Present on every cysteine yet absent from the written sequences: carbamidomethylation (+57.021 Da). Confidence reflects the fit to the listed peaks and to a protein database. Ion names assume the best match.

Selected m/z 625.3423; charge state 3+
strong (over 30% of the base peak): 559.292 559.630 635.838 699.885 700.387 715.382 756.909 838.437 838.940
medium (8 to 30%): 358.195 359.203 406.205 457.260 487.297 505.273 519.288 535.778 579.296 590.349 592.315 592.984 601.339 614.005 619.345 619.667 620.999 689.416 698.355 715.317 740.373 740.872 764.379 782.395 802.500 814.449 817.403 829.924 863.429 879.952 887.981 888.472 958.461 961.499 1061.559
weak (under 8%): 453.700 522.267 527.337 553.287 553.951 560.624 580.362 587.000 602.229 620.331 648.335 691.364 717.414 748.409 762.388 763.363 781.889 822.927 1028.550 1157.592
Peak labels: y3 +PSR = 359.203, y4 +K = 487.297, y5 +N = 601.339, y6 +N = 715.382, y6^2 = 358.195, y7 +V = 814.449, y8^2 +V = 457.260, y9 +D = 1028.550, y10 +E = 1157.592, y10^2 = 579.296, y11^2 +I = 635.838, y12^2 +K = 699.885, y13^2 +N = 756.909, y14^2 +Y = 838.437, y14^3 = 559.292, y15^2 +V = 887.981, y15^3 = 592.315, b8 = 961.499, y6-NH3 = 698.355, y12-NH3^2 = 691.364, y14-NH3^2 = 829.924, b9-NH3^2 = 522.267, precursor-H2O^3 = 619.345, precursor-NH3^3 = 619.667, YNK internal = 406.205, VYNK internal = 505.273, YNKI internal = 519.288, y14^3 13C = 559.630, y12^2 13C = 700.387, y14^2 13C = 838.940
Leading candidate: VVYNKIEDVVNNKPSR (confident)
Mods: none
Formula: C82H136N24O26
Calculated mass: 1873.0058 Da
Error: -0.4 ppm
Intensity explained: 72%
Cleavages seen: 13 of 15
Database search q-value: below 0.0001

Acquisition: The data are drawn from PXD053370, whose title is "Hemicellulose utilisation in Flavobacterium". Species of origin: Flavobacterium sp. F52. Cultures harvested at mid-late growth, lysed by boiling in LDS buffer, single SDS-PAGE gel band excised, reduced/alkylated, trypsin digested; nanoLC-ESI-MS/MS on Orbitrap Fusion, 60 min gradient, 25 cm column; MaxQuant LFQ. Protease: trypsin. These spectra were measured on Orbitrap Fusion.